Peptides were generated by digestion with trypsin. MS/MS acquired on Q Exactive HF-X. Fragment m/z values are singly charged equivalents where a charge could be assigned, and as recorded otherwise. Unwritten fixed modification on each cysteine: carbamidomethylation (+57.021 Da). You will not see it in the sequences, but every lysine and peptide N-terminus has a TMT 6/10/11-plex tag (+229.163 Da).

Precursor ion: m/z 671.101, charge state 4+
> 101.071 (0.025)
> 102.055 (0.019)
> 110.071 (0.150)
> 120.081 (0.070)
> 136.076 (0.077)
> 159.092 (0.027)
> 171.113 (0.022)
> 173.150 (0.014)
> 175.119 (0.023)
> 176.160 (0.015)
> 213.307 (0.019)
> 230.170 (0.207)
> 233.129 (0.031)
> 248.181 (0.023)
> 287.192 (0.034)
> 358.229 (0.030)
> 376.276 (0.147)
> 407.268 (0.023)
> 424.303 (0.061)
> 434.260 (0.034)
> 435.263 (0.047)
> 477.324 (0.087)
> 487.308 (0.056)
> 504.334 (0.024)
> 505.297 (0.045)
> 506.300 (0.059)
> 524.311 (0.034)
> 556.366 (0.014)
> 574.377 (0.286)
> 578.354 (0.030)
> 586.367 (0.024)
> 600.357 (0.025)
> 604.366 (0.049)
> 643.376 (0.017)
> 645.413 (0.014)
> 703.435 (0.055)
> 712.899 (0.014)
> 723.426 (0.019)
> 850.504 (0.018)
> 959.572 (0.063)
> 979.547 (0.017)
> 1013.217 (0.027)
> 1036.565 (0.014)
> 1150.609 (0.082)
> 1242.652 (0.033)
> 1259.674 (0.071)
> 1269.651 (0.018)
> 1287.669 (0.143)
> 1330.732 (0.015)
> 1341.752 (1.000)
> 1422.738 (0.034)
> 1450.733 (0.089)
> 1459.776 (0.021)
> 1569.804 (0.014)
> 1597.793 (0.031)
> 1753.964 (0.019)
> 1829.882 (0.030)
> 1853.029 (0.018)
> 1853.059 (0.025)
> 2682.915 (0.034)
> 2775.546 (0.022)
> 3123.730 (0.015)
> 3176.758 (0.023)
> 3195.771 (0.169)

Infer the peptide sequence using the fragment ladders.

The precursor has m/z 671.101 and charge 4+, which gives a neutral mass of 2680.375 Da.

y series | from C-terminus | start H2O + H+ (19.018):
y1 376.276: +357.258 = K(+229.16)
y2 477.324: +101.048 = T
y3 574.377: +97.053 = P
What remains between the final y ion and the whole peptide (MH+)? 2107.01 = an open gap

The b ladder begins at 1.007 (a proton) and is read from the N-terminus:
b1 358.229: +357.222 = Q with the terminal +229.16
b2 505.297: +147.068 = F
b3 604.366: +99.069 = V
b4 703.435: +99.069 = V
b5 850.504: +147.069 = F
b6 979.547: +129.043 = E
b7 1036.565: +57.018 = G
b8 1150.609: +114.044 = N
b9 1287.669: +137.060 = H
b10 1450.733: +163.064 = Y
b11 1597.793: +147.060 = F

Joining the ladders at b 1597.793 and y 574.377: 510.22 = an open gap

So far the sequence reads QFVVFEGNHYF<510.22>PTK, with masses in place of the unread parts.

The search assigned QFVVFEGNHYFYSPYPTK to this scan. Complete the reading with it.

510.22 Da is YSPY, whose residues add up to 510.211.
Total: 2680.373 Da calculated, 2680.375 Da from the precursor.

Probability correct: 0.99
Fragment matches: 101.071 -> immonium Q, 102.055 -> immonium E, 110.071 -> immonium H, 120.081 -> immonium F, 136.076 -> immonium Y, 230.170 -> intact tag, 358.229 -> b1, 376.276 -> y1, 477.324 -> y2, 505.297 -> b2, 556.366 -> y3-H2O, 574.377 -> y3, 604.366 -> b3, 703.435 -> b4, 850.504 -> b5, 979.547 -> b6, 1036.565 -> b7, 1150.609 -> b8, 1259.674 -> a9, 1269.651 -> b9-H2O, 1287.669 -> b9, 1422.738 -> a10, 1450.733 -> b10, 1569.804 -> a11, 1597.793 -> b11, 1829.882 -> b13-H2O